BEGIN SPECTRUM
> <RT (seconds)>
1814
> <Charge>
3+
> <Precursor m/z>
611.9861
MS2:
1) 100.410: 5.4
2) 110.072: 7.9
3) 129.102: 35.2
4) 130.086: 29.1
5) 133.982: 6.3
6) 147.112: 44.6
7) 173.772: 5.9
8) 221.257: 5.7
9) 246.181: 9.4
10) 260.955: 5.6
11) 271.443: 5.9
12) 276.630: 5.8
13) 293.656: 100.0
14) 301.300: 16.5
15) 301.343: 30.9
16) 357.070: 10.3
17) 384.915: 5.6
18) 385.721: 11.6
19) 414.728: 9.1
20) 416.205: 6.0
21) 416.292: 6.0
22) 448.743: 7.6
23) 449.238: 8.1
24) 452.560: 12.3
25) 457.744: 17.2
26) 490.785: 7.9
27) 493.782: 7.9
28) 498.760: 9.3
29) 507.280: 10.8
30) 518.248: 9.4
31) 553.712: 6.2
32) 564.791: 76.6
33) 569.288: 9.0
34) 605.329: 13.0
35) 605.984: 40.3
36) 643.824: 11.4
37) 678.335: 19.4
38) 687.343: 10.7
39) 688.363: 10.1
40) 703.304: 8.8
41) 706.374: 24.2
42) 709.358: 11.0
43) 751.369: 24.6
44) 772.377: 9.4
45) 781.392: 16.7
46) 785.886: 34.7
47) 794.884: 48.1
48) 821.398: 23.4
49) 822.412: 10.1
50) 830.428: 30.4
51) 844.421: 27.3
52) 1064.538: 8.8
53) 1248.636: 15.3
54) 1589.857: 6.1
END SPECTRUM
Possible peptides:
  RRASDLAGSVDTGSAGSVK, probability 99%
Modified residues: none | Theoretical neutral mass: 1832.9341 Da | Error: +1.3 ppm | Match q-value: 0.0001 | Neutral mass: 1832.936 Da
Fragment annotation: 129.102 -> y1-H2O, 130.086 -> y1-NH3, 147.112 -> y1, 246.181 -> y2, 293.656 -> b5++, 385.721 -> b7++, 448.743 -> b9-H2O++, 449.238 -> b9-NH3++, 457.744 -> b9++, 498.760 -> b10-NH3++, 507.280 -> b10++, 564.791 -> b11++, 569.288 -> b5-NH3, 605.329 -> y7, 605.984 -> prec-H2O+++, 643.824 -> b13++, 678.335 -> b14-H2O++, 687.343 -> b14++, 688.363 -> y8-H2O, 706.374 -> y8, 751.369 -> b16++, 785.886 -> b17-H2O++, 794.884 -> b17++, 821.398 -> y9, 830.428 -> y18-H2O++, 844.421 -> b18++, 1064.538 -> y12, 1248.636 -> y14

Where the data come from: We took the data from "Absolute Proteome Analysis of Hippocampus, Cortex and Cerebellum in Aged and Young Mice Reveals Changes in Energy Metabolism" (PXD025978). The biological material was derived from Mus musculus. The sample: strain: C57BL/10J; extract: SDS lysate, MED FASP LysC and trypsin digest. Cleavage enzyme: trypsin. Spectra from Q Exactive HF, fragmentation method HCD.